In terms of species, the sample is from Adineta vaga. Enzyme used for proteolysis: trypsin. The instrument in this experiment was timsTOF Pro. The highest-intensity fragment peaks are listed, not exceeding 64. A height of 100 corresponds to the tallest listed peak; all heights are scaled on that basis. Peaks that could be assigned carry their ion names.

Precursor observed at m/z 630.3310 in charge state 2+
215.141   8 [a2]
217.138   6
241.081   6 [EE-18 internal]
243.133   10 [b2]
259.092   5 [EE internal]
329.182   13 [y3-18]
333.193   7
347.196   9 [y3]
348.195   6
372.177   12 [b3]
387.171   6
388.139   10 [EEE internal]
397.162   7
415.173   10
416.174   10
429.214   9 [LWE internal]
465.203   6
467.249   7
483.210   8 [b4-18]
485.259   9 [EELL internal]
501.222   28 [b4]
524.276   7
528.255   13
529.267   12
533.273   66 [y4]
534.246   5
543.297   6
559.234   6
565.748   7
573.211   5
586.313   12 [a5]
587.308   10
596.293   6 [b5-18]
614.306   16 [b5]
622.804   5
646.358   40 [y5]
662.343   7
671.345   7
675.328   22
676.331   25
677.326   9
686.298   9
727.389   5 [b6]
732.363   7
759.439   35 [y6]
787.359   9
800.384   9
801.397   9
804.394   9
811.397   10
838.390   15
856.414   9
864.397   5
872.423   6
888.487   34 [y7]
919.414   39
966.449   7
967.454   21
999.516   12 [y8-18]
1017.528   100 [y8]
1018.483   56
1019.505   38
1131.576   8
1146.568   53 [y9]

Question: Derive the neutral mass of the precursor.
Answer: Mass (neutral) 1258.647 Da, computed as (m/z − 1.00728) × 2.

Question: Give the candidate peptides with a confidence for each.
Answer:
1. IEEELLWEAK, almost certain

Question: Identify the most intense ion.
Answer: The signal at m/z 1017.528 corresponds to y8, namely the last 8 residues (EELLWEAK), charge 1+.

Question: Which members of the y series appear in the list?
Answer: y3, y4, y5, y6, y7, y8 and y9.

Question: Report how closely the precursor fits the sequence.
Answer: A theoretical m/z of 630.3295 puts the error at +2.3 ppm.